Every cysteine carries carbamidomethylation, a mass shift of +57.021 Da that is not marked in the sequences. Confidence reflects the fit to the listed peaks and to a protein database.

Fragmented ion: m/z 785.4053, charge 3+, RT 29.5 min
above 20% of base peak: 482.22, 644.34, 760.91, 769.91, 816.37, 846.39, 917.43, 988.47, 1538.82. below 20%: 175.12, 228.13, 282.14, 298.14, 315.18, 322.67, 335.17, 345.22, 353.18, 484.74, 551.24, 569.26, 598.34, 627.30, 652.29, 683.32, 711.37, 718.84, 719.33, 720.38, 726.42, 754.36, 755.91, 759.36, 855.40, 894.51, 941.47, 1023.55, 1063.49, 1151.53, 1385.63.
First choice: ASRPVSKPAESLESVPPSAESTGA (confidence 0.90)
Elemental formula: C99H164N28O38 | Backbone bonds with an ion: 7 of 23 | Protein: Ribonuclease E (FRAAL1923, Q0RPG0) | Position in protein: 1350-1373 | Measured neutral mass: 2353.194 Da | Stretches of unproven order: A1-R3, P4-S6, P8-A9, S11-S14, P16-A24
Ion assignments: int PPS 282.14; int PAE 298.14; b_3 315.18; int PPSA 353.18; int PPSAE 482.22; int PPSAES 569.26; b_6 598.34; int PAESLE 627.30; b_14-H2O 2+ 711.37; b_14 2+ 720.38; b_7 726.42; b_15-H2O 2+ 760.91; b_15 2+ 769.91; y_9 816.37; b_9 894.51; b_10 1023.55; b_15 1538.82

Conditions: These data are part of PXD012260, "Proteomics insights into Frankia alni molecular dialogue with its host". Sample from Frankia alni ACN14a. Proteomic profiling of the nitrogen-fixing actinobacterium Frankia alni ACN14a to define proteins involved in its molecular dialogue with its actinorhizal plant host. Recorded for this sample: strain: ACN14a. Digestion: trypsin. Instrument = Q Exactive.